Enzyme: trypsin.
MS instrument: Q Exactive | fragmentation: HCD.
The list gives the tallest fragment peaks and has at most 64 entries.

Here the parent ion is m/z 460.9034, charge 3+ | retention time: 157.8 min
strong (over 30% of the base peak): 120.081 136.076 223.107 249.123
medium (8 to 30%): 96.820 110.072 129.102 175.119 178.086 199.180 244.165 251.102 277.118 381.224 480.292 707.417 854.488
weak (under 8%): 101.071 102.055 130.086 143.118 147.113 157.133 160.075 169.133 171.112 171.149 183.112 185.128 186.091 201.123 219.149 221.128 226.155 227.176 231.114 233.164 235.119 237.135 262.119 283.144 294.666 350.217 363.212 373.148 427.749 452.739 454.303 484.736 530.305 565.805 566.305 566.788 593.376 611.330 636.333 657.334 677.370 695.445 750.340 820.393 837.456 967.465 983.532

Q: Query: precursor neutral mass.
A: That works out to 1379.688 Da: (m/z − 1.00728) × 3.

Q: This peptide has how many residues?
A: 11 residues in total.

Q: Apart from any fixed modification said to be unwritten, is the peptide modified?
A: Nope.

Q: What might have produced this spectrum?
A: SYFEFNLVHPK (99%)

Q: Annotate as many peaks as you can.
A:
102.06	imm(E)
110.07	imm(H)
120.08	imm(F)
129.10	y1-H2O
130.09	y1-NH3
136.08	imm(Y)
147.11	y1
223.11	a2
226.16	y2-H2O
235.12	int. HP
237.14	int. VH
244.17	y2
249.12	int. FE-CO
251.10	b2
262.12	int. FN
277.12	int. FE
350.22	int. LVH
363.21	y3-H2O
381.22	y3
427.75	y7++
480.29	y4
565.81	y9++
566.31	y9++ isotope
593.38	y5
707.42	y6
837.46	y7-NH3
854.49	y7
983.53	y8

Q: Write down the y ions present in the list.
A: y1, y2, y3, y4, y5, y6, y7, y8 and y9.